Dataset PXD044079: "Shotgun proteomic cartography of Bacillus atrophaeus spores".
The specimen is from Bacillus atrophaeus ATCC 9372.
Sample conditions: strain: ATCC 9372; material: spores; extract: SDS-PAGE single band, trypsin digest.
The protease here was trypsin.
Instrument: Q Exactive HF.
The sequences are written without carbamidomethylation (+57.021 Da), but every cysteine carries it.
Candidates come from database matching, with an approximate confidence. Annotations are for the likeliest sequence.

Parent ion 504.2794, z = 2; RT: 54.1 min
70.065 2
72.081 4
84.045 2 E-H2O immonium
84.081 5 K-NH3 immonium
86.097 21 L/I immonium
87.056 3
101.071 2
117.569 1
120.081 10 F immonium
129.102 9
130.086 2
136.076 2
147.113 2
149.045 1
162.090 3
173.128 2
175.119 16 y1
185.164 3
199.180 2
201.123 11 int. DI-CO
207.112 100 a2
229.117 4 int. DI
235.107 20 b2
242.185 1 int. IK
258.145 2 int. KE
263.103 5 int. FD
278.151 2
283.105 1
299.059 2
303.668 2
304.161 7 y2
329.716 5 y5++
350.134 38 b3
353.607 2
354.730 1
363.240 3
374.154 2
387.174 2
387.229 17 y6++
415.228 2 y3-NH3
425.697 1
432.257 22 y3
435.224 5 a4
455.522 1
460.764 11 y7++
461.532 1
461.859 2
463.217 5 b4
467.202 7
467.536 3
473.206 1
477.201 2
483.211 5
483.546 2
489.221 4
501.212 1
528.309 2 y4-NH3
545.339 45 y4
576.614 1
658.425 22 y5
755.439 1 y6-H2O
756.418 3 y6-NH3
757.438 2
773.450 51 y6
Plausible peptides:
#1 SFDIIKER (confidence 0.99)
Intensity explained: 83% | Backbone bonds with an ion: 7 of 7 | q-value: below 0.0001 | Protein: Small ribosomal subunit protein uS7 (rpsG, A0ABN3ZGN3) | Protein positions: 46-53 | Organism: Bacillus atrophaeus | Residues whose order the peaks leave open: none